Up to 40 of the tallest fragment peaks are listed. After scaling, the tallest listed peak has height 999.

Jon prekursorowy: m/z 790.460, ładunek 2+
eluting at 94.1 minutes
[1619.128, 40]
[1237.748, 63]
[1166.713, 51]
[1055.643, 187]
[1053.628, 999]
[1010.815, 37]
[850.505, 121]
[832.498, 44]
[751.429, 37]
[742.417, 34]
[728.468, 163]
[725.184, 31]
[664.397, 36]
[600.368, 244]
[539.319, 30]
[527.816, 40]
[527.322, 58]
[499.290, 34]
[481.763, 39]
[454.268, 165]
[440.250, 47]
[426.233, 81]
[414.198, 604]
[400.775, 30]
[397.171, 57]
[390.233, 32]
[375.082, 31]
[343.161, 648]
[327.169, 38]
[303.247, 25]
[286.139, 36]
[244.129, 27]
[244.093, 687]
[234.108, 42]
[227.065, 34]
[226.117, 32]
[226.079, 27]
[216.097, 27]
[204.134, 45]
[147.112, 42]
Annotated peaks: 147.112 -> y1+; 204.134 -> y2+; 216.097 -> a2+; 226.079 -> b2-H2O+; 227.065 -> b2-NH3+; 244.093 -> b2+; 244.129 -> DK internal; 343.161 -> b3+; 390.233 -> y4+; 397.171 -> b4-NH3+; 414.198 -> b4+; 454.268 -> PLDK internal; 481.763 -> b9-H2O++; 527.322 -> y10++; 600.368 -> y6+; 728.468 -> y7+; 1053.628 -> y10+; 1166.713 -> y11+; 1237.748 -> y12+
Top hit: DQVAIPLDKPISVGK (99%)
Chemical formula: C71H122N18O22
Calculated monoisotopic mass: 1578.8981 Da
Share of listed intensity explained: 80%
Cleavages seen: 9 of 14
Neutral mass: 1578.905 Da
Order not shown by the fragments: D1-Q2, P6-D8, P10-I11, S12-V13

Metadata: Sample conditions: organism: Methanomassiliicoccus luminyensis; strain: DSM 25720; material: cells; extract: whole cell extract; time: 10 days growth. Proteins were subjected to digestion with trypsin. Acquisition details: instrument Q Exactive, fragmentation HCD.